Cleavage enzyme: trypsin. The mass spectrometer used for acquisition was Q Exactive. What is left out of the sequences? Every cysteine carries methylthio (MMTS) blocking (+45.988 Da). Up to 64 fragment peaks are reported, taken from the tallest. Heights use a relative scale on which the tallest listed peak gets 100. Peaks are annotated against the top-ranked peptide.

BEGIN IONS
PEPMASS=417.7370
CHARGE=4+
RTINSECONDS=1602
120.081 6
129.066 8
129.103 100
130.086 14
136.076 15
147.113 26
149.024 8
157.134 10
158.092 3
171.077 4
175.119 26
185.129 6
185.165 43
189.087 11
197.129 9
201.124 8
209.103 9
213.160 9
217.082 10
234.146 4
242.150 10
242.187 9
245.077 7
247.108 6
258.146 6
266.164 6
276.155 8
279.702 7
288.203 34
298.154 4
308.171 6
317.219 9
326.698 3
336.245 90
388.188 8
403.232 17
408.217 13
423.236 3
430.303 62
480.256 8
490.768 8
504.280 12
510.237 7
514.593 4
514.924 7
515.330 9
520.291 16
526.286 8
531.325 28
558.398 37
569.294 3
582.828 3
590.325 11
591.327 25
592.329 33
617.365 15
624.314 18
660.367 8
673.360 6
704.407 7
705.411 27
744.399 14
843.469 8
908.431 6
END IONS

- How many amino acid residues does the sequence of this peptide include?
  15 residues.

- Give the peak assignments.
  y1-H2O+ 129.103
y1-NH3+ 130.086
Y immonium 136.076
y1+ 147.113
a2+ 185.165
b2+ 213.160
y2+ 234.146
y9++ 490.768
b4+ 504.280
y10++ 526.286
y11++ 582.828
b5+ 617.365
y6+ 673.360
y7+ 744.399
y8+ 843.469

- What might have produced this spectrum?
  VIQYLAHVASSHKSK
P(correct): 0.99

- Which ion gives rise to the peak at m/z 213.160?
  The peak at m/z 213.160 is assigned to b2+, which represents the first 2 residues (VI), charge 1+.

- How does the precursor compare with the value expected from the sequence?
  The expected m/z is 417.7361, making the error +2.0 ppm.

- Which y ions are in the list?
  y1, y2, y6, y7, y8, y9, y10 and y11.